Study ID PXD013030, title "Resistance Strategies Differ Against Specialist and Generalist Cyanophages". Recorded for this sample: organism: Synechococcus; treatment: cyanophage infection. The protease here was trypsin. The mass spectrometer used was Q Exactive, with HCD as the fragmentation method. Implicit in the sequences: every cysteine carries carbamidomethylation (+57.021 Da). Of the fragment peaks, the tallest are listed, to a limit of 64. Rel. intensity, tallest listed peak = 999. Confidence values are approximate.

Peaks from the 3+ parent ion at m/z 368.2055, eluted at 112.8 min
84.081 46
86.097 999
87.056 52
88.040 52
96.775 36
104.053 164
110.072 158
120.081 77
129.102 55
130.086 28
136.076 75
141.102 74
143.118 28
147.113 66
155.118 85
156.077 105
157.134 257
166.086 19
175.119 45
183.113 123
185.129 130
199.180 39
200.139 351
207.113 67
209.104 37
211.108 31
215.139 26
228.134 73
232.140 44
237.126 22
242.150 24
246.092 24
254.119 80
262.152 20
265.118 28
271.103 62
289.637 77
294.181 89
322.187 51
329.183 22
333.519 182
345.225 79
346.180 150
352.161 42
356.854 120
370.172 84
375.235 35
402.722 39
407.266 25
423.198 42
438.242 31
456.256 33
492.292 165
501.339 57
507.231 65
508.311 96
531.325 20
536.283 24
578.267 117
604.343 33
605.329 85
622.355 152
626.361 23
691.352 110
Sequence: NIAIIAHVDH
Estimated probability: 99%
Alternative assignments: n/a
Molecular formula: C49H79N15O14
Intensity explained: 58%
Bonds covered: 8 of 9
Neutral mass: 1101.595 Da
Specificity: one end was not made by the enzyme
Peak identities:
| m/z | ion |
|---|---|
| 156.077 | y1 |
| 271.103 | y2 |
| 370.172 | y3 |
| 507.231 | y4 |
| 254.119 | y4++ |
| 578.267 | y5 |
| 289.637 | y5++ |
| 691.352 | y6 |
| 346.180 | y6++ |
| 402.722 | y7++ |
| 438.242 | y8++ |
| 228.134 | b2 |
| 352.161 | y3-H2O |
| 211.108 | b2-NH3 |
| 508.311 | b5-NH3 |
| 87.056 | a1 |
| 200.139 | a2 |
| 157.134 | int(IA-CO) |
| 185.129 | int(IA) |
| 209.104 | int(AH) |
| 322.187 | int(IAH) |
| 423.198 | int(AHVD) |
| 86.097 | imm. L/I |
| 88.040 | imm. D |
| 110.072 | imm. H |